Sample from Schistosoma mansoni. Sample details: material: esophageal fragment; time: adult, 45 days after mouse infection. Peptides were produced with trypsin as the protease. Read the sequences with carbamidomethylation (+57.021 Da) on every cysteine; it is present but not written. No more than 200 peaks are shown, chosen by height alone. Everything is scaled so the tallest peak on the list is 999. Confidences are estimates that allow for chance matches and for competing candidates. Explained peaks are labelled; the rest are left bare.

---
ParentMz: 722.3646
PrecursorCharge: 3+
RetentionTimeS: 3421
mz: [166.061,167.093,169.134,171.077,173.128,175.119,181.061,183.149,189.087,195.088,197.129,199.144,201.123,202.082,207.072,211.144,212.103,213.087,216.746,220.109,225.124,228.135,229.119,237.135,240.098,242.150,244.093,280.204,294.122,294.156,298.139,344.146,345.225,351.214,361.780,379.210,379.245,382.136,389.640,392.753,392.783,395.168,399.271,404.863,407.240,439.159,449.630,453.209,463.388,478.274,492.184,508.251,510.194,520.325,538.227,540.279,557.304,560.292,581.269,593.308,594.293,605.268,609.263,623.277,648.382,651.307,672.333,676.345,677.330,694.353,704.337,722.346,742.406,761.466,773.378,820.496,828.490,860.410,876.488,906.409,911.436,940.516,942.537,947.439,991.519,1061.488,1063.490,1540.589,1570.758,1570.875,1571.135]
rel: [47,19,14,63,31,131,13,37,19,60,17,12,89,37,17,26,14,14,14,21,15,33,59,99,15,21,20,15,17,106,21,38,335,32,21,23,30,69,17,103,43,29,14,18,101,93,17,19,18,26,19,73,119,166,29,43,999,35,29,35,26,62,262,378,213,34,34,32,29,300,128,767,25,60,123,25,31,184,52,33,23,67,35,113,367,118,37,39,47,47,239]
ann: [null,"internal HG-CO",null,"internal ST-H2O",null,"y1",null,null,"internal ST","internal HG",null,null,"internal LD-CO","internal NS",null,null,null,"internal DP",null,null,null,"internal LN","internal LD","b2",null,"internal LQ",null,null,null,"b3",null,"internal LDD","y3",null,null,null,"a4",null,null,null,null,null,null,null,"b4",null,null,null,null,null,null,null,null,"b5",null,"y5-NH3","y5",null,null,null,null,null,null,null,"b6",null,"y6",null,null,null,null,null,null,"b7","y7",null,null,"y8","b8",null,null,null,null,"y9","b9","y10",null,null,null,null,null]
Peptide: VHGLLQLDDLNSSTDPDGLR, near certain, 99%
Modified residues: none
Molecular formula: C91H149N27O34
Precursor mass error: -1.9 ppm
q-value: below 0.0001
Source protein: Plectin (A0A5K4F5Q6)
Position in protein: 1270-1289
Taxon: Schistosoma mansoni
Measured neutral mass: 2164.072 Da
Residues the ladder does not order: V1-H2, P16-D17, G18-L19